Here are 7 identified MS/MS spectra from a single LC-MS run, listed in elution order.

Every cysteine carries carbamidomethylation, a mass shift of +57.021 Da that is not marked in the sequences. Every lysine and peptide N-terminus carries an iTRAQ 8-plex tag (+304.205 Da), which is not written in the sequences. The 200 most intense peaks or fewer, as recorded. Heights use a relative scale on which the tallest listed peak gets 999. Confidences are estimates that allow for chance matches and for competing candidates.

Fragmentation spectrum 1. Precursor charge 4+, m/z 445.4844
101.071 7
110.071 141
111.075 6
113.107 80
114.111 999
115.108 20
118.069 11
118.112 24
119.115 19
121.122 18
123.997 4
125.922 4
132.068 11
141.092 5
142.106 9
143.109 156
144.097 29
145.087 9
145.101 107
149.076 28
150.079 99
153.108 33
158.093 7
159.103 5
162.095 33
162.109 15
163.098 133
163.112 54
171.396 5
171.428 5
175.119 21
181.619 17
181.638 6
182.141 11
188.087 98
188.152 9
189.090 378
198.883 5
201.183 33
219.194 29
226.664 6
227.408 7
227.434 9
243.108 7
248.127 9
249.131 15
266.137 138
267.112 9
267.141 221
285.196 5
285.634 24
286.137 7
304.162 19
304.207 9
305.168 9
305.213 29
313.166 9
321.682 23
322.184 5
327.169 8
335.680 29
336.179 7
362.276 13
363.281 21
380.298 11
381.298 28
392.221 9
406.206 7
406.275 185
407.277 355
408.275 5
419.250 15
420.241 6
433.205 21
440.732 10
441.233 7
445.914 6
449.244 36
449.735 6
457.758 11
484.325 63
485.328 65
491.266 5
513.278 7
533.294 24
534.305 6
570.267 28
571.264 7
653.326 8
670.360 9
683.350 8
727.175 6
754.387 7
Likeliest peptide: NNHLNQAIHEER
Confidence: 90%
Other possibilities: none found
Peak assignments: 114.11 (tag reporter), 110.07 (imm(H)), 113.11 (tag reporter), 449.24 (b5++), 305.21 (cleaved tag), 335.68 (b3++), 570.27 (y4+), 285.63 (y4++), 118.11 (tag reporter), 533.29 (b2+), 175.12 (y1+), 433.21 (y3+), 115.11 (tag reporter), 119.12 (tag reporter), 304.16 (y2+), 121.12 (tag reporter), 419.25 (b1+), 440.73 (b5-NH3++), 392.22 (b4++), 305.17 (y2+ isotope), 670.36 (b3+), 683.35 (y5+), 327.17 (b3-NH3++), 653.33 (b3-NH3+), 158.09 (y1-NH3+), 754.39 (y6+), 336.18 (b3++ isotope), 101.07 (imm(Q)), 441.23 (b5-NH3++ isotope), 513.28 (b6++), 286.14 (y4++ isotope), 111.08 (imm(H) isotope)

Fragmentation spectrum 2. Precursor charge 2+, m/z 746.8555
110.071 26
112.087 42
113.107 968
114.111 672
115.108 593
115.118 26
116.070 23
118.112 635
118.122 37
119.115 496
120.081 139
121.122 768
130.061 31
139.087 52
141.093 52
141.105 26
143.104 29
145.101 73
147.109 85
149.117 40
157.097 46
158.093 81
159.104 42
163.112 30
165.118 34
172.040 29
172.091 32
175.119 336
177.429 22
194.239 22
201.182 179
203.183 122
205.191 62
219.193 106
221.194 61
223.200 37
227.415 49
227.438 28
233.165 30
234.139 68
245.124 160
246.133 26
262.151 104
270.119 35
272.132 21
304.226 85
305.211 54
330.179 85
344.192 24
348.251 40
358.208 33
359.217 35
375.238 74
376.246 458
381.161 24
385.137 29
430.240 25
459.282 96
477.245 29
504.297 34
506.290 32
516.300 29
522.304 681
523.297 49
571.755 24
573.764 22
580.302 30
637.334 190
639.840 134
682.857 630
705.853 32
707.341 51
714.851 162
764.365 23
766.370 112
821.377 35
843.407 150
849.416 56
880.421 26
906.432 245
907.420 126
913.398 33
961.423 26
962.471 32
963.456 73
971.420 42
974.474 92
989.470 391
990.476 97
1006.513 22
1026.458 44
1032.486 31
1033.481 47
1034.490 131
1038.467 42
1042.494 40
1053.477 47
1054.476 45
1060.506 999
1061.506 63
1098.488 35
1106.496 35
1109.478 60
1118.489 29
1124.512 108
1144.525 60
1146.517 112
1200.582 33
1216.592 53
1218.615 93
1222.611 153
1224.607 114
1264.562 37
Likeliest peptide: AM(+15.99)GM(+15.99)EDFISR
Confidence: 99%
Other possibilities: none found
Peak assignments: 113.11 (tag reporter), 121.12 (tag reporter), 522.30 (y4+), 114.11 (tag reporter), 118.11 (tag reporter), 115.11 (tag reporter), 119.12 (tag reporter), 376.25 (b1+), 175.12 (y1+), 906.43 (y8-CH4SO+), 637.33 (y5+), 245.12 (y2-NH3+), 907.42 (b6-CH4SO+), 766.37 (y6+), 262.15 (y2+), 158.09 (y1-NH3+), 375.24 (y3+), 849.42 (y7-CH4SO+), 305.21 (cleaved tag), 1054.48 (b7-CH4SO+), 112.09 (imm(R-NH3)), 971.42 (b6+), 348.25 (a1+), 118.12 (tag reporter), 504.30 (y4-H2O+), 913.40 (y7+), 358.21 (y3-NH3+), 580.30 (b3+), 1118.49 (b7+), 115.12 (tag reporter)

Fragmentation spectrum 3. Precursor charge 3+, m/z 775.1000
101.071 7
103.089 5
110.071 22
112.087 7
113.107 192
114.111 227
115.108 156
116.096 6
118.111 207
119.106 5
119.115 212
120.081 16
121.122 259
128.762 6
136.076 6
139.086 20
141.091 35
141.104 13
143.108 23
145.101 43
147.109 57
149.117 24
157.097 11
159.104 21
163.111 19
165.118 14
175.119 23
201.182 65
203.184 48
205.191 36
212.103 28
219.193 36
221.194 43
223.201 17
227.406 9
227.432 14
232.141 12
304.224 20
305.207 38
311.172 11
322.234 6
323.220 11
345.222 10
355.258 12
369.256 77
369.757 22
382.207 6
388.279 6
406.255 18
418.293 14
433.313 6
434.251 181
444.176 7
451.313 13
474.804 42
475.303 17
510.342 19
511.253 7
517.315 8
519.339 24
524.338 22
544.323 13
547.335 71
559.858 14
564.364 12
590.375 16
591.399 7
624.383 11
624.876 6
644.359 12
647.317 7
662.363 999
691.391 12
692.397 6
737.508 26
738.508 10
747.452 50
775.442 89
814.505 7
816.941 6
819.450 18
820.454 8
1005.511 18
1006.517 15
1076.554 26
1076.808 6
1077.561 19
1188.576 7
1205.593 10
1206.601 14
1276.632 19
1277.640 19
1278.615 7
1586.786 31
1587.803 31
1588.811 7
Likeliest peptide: KPNVAEAGEQFAQLGR
Confidence: 90%
Other possibilities: none found
Peak assignments: 121.12 (tag reporter), 114.11 (tag reporter), 119.12 (tag reporter), 118.11 (tag reporter), 113.11 (tag reporter), 115.11 (tag reporter), 369.26 (b1++), 474.80 (b3++), 1587.80 (y15+ isotope), 1586.79 (y15+), 1076.55 (y10+), 737.51 (b1+), 175.12 (y1+), 524.34 (b4++), 369.76 (b1++ isotope), 1277.64 (y12+ isotope), 1077.56 (y10+ isotope), 1276.63 (y12+), 1005.51 (y9+), 819.45 (y7+), 475.30 (b3++ isotope), 1006.52 (y9+ isotope), 1206.60 (y11+ isotope), 559.86 (b5++), 544.32 (y5+), 691.39 (y6+), 232.14 (y2+), 624.38 (b6++), 738.51 (b1+ isotope), 345.22 (y3+), 1205.59 (y11+), 820.45 (y7+ isotope), 112.09 (imm(R-NH3)), 1588.81 (y15+ 2nd isotope), 1188.58 (y11-NH3+), 101.07 (imm(Q)), 692.40 (y6+ isotope), 119.11 (tag reporter)

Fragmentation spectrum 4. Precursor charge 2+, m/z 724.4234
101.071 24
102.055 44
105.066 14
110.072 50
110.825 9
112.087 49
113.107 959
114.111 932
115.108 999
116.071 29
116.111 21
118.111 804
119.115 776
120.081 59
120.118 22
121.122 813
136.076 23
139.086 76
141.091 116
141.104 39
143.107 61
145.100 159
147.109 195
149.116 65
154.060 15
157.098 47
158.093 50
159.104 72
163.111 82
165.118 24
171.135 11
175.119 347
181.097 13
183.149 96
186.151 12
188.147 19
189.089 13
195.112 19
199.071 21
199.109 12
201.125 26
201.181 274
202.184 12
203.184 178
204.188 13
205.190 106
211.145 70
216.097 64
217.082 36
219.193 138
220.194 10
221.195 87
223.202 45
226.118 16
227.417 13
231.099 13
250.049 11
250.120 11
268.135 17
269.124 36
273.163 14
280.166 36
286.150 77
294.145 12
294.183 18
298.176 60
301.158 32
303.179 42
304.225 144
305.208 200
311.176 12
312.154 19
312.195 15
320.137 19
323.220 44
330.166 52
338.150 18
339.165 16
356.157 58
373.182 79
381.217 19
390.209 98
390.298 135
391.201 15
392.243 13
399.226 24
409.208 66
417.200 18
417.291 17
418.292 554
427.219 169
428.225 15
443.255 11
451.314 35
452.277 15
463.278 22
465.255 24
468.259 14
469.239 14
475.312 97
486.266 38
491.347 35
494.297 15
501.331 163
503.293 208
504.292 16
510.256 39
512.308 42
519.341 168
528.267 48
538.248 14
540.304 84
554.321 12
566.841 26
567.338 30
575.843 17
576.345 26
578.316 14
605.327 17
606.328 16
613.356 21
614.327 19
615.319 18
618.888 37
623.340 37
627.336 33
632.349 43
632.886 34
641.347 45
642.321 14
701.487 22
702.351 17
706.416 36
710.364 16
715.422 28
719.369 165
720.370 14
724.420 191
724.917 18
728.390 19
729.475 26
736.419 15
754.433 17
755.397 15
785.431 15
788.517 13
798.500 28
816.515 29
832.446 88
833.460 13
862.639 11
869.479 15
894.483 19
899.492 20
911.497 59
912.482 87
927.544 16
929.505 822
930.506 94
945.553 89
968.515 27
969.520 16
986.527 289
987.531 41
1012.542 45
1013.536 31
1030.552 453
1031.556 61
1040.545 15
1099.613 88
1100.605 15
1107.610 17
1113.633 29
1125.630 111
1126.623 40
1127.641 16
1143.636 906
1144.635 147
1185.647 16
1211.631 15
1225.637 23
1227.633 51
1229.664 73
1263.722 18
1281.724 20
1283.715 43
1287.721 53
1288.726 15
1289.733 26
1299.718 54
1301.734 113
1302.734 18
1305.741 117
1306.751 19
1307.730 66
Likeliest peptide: LTPLSEISQR
Confidence: 99%
Other possibilities: none found
Peak assignments: 115.11 (tag reporter), 113.11 (tag reporter), 114.11 (tag reporter), 929.51 (y8+), 121.12 (tag reporter), 118.11 (tag reporter), 119.12 (tag reporter), 418.29 (b1+), 1030.55 (y9+), 175.12 (y1+), 503.29 (y4+), 724.42 (prec++), 427.22 (internal PLSE), 519.34 (b2+), 719.37 (y6+), 501.33 (b2-H2O+), 390.30 (a1+), 390.21 (y3+), 930.51 (y8+ isotope), 945.55 (b6+), 832.45 (y7+), 912.48 (y8-NH3+), 540.30 (internal PLSEI), 373.18 (y3-NH3+), 286.15 (y2-NH3+), 1031.56 (y9+ isotope), 298.18 (internal PLS), 911.50 (y8-H2O+), 330.17 (internal LSE), 158.09 (y1-NH3+), 112.09 (imm(R-NH3)), 1012.54 (y9-H2O+), 102.06 (imm(E)), 303.18 (y2+), 486.27 (y4-NH3+), 280.17 (internal PLS-H2O), 491.35 (a2+), 627.34 (internal PLSEIS), 816.52 (b5+), 798.50 (b5-H2O+), 715.42 (prec-H2O++), 729.48 (b4+), 101.07 (imm(Q)), 465.26 (y8++), 399.23 (internal TPLS), 120.12 (tag reporter), 701.49 (a4+), 116.11 (tag reporter), 312.15 (internal LSE-H2O), 614.33 (y5-H2O+), 724.92 (prec++ isotope), 417.20 (internal SEIS), 702.35 (y6-NH3+), 504.29 (y4+ isotope), 927.54 (b6-H2O+), 428.23 (internal PLSE isotope), 720.37 (y6+ isotope), 788.52 (a5+)

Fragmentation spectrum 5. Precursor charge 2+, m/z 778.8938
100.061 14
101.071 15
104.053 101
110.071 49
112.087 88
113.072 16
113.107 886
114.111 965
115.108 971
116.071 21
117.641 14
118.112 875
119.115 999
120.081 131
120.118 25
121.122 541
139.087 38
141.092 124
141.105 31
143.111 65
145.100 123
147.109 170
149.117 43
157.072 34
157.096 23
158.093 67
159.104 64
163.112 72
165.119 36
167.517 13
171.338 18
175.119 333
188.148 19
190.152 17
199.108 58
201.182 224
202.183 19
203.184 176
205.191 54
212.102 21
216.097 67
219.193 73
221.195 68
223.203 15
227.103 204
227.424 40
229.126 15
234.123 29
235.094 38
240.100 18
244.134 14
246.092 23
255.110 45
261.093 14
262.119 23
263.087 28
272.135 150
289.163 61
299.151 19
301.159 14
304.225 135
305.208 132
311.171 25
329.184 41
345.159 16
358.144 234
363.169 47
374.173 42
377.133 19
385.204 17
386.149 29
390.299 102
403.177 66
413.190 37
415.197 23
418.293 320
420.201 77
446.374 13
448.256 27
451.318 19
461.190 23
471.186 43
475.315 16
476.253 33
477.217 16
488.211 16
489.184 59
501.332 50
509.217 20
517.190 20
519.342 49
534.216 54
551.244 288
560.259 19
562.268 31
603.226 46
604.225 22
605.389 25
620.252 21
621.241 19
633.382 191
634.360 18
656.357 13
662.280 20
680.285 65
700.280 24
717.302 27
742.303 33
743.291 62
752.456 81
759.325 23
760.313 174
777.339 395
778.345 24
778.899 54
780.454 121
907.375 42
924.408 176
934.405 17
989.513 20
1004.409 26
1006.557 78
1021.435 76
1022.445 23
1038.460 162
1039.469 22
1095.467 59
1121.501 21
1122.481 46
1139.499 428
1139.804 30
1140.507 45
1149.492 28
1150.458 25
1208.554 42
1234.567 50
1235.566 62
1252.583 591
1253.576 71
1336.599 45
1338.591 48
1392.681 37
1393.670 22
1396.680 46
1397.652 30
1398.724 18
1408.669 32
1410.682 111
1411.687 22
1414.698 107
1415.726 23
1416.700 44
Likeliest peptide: LTNFPEMMNR
Confidence: 99%
Other possibilities: none found
Peak assignments: 119.12 (tag reporter), 115.11 (tag reporter), 114.11 (tag reporter), 113.11 (tag reporter), 118.11 (tag reporter), 121.12 (tag reporter), 1139.50 (y9+), 175.12 (y1+), 418.29 (b1+), 551.24 (y4+), 358.14 (internal PEM), 227.10 (internal PE), 633.38 (b3+), 924.41 (y7+), 760.31 (y6-NH3+), 1038.46 (y8+), 272.14 (y2-NH3+), 390.30 (a1+), 104.05 (imm(M)), 112.09 (imm(R-NH3)), 1006.56 (b6+), 420.20 (y3+), 1021.44 (y8-NH3+), 216.10 (internal TN), 158.09 (y1-NH3+), 403.18 (y3-NH3+), 680.29 (y5+), 289.16 (y2+), 489.18 (internal PEMM), 199.11 (internal PE-CO), 778.90 (prec++), 534.22 (y4-NH3+), 501.33 (b2-H2O+), 519.34 (b2+), 363.17 (internal TNF), 603.23 (internal PEMMN), 1122.48 (y9-NH3+), 1140.51 (y9+ isotope), 907.38 (y7-NH3+), 374.17 (internal FPE), 235.09 (internal MM-CO), 234.12 (internal NF-CO), 263.09 (internal MM), 120.12 (tag reporter), 605.39 (a3+), 262.12 (internal NF), 759.33 (y6-H2O+), 1022.45 (y8-NH3+ isotope), 246.09 (internal MN), 604.23 (internal PEMMN isotope), 1039.47 (y8+ isotope), 1121.50 (y9-H2O+), 989.51 (b6-NH3+), 662.28 (y5-H2O+), 377.13 (internal MMN), 345.16 (internal TNF-H2O), 488.21 (internal NFPE), 261.09 (internal EM)

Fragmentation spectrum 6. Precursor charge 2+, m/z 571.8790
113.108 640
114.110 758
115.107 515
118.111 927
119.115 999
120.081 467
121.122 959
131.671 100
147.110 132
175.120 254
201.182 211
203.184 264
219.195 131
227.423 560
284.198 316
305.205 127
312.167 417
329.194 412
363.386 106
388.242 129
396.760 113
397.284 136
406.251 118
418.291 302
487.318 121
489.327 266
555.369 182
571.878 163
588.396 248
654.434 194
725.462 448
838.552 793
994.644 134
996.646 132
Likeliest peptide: LAVLIPGR
Confidence: 95%
Other possibilities: none found
Peak assignments: 119.12 (tag reporter), 121.12 (tag reporter), 118.11 (tag reporter), 114.11 (tag reporter), 113.11 (tag reporter), 115.11 (tag reporter), 725.46 (y7+), 312.17 (y3-NH3+), 329.19 (y3+), 284.20 (internal AVL), 418.29 (b1+), 489.33 (b2+), 175.12 (y1+), 588.40 (b3+), 654.43 (y6+), 555.37 (y5+), 571.88 (prec++)

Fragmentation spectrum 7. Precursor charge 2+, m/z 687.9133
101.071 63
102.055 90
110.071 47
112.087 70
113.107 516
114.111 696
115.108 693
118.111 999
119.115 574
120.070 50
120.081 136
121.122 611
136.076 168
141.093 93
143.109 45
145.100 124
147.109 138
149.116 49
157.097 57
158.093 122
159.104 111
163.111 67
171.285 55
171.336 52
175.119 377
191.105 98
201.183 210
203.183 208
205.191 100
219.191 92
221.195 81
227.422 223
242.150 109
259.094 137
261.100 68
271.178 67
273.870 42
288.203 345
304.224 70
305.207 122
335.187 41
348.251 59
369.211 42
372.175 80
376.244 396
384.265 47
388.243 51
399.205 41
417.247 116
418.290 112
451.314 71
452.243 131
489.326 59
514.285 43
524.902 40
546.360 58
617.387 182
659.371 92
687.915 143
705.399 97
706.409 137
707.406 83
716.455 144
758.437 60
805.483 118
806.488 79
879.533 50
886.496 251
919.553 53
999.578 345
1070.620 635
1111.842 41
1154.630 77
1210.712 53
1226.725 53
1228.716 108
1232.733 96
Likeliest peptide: ALGAVLEELR
Confidence: 99%
Other possibilities: none found
Peak assignments: 118.11 (tag reporter), 114.11 (tag reporter), 115.11 (tag reporter), 121.12 (tag reporter), 119.12 (tag reporter), 113.11 (tag reporter), 376.24 (b1+), 175.12 (y1+), 288.20 (y2+), 999.58 (y9+), 886.50 (y8+), 617.39 (b4+), 716.46 (b5+), 687.92 (prec++), 158.09 (y1-NH3+), 417.25 (y3+), 242.15 (internal LGA), 659.37 (y5+), 102.06 (imm(E)), 372.18 (internal LEE), 112.09 (imm(R-NH3)), 271.18 (y2-NH3+), 758.44 (y6+), 348.25 (a1+), 489.33 (b2+), 546.36 (b3+)

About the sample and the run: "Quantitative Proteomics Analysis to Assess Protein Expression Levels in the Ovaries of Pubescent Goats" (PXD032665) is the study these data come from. The origin of the sample is Capra hircus. The sample: strain: Anhui white goat; material: ovary; itraq mix: prepubertal and pubertal ovaries. Protease for the digest: trypsin. The instrument was Q Exactive HF.